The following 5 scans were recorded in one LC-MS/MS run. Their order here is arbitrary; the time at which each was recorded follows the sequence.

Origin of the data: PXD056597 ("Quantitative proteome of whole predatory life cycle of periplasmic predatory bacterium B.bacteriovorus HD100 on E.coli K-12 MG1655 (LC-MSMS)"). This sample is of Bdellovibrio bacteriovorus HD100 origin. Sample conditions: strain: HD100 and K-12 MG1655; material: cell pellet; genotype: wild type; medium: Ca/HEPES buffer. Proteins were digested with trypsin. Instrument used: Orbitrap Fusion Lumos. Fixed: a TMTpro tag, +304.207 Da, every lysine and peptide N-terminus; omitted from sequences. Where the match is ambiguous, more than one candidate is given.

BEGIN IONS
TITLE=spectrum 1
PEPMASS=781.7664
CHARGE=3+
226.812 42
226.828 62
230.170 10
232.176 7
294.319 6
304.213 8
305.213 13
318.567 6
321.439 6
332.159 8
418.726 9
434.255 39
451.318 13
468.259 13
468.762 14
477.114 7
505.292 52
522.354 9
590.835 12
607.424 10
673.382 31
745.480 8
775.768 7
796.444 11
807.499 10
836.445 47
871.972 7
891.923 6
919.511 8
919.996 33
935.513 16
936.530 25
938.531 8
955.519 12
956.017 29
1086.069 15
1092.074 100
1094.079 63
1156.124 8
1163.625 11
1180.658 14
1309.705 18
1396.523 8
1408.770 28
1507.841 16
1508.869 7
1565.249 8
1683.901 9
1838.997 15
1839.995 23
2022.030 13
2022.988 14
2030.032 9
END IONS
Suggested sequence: EAPAYVVEMIEAEKR
Confidence in the match: 0.99
Fragment matches: y2 at 607.42, y2++ at 304.21, y4 at 807.50, y7 at 1180.66, y7++ at 590.84, y8 at 1309.71, y9 at 1408.77, y10 at 1507.84, y13 at 1839.00, y13++ at 920.00, y14++ at 955.52, b1 at 434.26, b2 at 505.29, b4 at 673.38, b5 at 836.45, b6 at 935.51, b8 at 1163.63, y5-NH3 at 919.51, precursor-H2O+++ at 775.77, int PAY at 332.16, whole tag at 305.21, y13 13C at 1840.00
tR = 84.1 min

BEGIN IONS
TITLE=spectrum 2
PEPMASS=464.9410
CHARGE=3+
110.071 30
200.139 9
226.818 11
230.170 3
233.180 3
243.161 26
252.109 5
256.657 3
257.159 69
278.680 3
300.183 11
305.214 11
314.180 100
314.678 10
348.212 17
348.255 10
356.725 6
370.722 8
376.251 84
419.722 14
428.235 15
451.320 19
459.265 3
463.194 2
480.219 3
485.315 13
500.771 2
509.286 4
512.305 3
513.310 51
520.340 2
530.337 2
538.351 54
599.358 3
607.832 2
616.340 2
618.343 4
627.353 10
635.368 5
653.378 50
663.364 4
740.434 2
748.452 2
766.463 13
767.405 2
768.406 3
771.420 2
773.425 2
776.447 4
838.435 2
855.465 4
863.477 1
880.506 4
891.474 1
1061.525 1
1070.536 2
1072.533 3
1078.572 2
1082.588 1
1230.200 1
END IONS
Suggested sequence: AHNLDSK
Confidence in the match: 0.99
Fragment matches: y1 at 451.32, y2 at 538.35, y3 at 653.38, y4 at 766.46, y5 at 880.51, y6++ at 509.29, b1 at 376.25, b2 at 513.31, b2++ at 257.16, b3 at 627.35, b3++ at 314.18, b4 at 740.43, b4++ at 370.72, b5 at 855.47, b5++ at 428.24, y2-H2O at 520.34, y3-H2O at 635.37, y4-H2O at 748.45, y5-NH3 at 863.48, y6-NH3++ at 500.77, b5-NH3 at 838.44, b5-NH3++ at 419.72, a1 at 348.26, a2 at 485.32, a3 at 599.36, precursor-NH3+++ at 459.27, int HN at 252.11, int HNLD at 480.22, imm(H) at 110.07, whole tag at 305.21
tR = 34.2 min

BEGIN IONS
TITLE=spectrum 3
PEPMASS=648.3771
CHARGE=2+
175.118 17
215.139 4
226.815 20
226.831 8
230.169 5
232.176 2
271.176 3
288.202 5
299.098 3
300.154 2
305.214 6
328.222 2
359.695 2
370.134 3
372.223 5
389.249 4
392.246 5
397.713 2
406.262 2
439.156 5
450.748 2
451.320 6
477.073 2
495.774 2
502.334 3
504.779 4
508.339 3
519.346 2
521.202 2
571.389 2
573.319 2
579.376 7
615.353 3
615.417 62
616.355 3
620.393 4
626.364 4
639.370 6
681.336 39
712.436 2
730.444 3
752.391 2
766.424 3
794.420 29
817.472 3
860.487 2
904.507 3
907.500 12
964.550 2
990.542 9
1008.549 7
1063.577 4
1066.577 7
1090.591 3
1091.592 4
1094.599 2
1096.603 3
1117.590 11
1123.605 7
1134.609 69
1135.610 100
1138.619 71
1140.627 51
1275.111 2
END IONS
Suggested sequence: SSSDLITIR
Confidence in the match: 0.99
Fragment matches: y1 at 175.12, y2 at 288.20, y3 at 389.25, y4 at 502.33, y5 at 615.42, y6 at 730.44, y7 at 817.47, y8 at 904.51, b1 at 392.25, b4 at 681.34, b5 at 794.42, b6 at 907.50, b7 at 1008.55, y2-NH3 at 271.18, y3-NH3 at 372.22, y6-H2O at 712.44, b7-H2O at 990.54, a5 at 766.42, precursor-H2O++ at 639.37, int LIT at 328.22, whole tag at 305.21
tR = 57.9 min

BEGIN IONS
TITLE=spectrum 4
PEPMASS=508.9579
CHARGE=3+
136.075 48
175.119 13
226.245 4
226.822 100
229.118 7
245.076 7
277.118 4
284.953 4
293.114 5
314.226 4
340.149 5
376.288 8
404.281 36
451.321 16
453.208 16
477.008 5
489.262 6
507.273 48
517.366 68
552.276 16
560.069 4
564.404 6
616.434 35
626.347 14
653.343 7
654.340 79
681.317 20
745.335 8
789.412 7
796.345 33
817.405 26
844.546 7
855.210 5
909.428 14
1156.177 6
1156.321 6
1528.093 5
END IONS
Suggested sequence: VIVLDEVYDR
Confidence in the match: 0.99
Fragment matches: y1 at 175.12, y3 at 453.21, y4 at 552.28, y5 at 681.32, y6 at 796.35, y7 at 909.43, b1 at 404.28, b2 at 517.37, b3 at 616.43, b5 at 844.55, a1 at 376.29, int LD at 229.12, int DE at 245.08, imm(Y) at 136.08
tR = 77.7 min

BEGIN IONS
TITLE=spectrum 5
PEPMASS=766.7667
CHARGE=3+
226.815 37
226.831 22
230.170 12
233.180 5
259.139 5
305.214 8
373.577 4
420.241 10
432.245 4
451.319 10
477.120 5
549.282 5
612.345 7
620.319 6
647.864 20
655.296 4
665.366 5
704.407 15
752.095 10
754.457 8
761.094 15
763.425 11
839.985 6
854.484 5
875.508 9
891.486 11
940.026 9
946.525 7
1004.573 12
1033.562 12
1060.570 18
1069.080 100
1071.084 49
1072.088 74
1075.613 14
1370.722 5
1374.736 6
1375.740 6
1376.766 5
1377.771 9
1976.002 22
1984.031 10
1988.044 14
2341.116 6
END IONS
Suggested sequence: DEAGNKAIQTATTITR
Confidence in the match: 0.99
Fragment matches: y7 at 763.43, y8 at 891.49, y9 at 1004.57, y10 at 1075.61, y11++ at 754.46, y13++ at 839.99, y14++ at 875.51, y15++ at 940.03, b1 at 420.24, b2 at 549.28, b3 at 620.32, b6++ at 612.35, b7++ at 647.86, b8++ at 704.41, b11++ at 854.48, y2-NH3 at 259.14, b13-H2O++ at 946.53, precursor-NH3+++ at 761.09, whole tag at 305.21
tR = 56.8 min